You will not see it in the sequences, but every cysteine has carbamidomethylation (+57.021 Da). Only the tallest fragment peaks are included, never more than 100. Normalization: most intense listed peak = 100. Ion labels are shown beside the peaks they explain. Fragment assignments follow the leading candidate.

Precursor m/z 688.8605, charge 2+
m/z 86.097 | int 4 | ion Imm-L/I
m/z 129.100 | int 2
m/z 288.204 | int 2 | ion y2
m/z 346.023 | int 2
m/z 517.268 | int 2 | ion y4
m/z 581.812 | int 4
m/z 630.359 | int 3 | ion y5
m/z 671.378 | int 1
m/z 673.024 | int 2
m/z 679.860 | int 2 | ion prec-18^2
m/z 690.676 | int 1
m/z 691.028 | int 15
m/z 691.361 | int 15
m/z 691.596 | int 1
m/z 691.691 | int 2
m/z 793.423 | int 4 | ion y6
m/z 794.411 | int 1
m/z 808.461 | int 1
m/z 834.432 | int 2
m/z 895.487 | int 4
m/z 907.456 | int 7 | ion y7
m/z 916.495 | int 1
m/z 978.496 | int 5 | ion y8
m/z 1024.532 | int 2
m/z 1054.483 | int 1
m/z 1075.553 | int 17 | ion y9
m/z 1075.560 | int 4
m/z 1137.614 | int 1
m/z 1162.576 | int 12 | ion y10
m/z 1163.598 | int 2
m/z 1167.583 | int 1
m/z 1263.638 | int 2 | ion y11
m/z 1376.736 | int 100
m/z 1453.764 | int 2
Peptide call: ITSPANYLNDLR
Conf.: confident, 99%
Modifications: none
Formula: C60H97N17O20
Calculated monoisotopic mass: 1375.7096 Da
Share of listed intensity explained: 26%
Bonds covered: 9 of 11
Order not shown by the fragments: N9-D10, L11-R12

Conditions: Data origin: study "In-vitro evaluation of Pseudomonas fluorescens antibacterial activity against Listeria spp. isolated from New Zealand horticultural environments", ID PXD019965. Taxon: Pseudomonas fluorescens. Experimental condition: material: cells; medium: BHI broth; time: 24 h growth; extract: whole-cell lysate, tryptic digest. Protease used: trypsin. Instrument | TripleTOF 6600.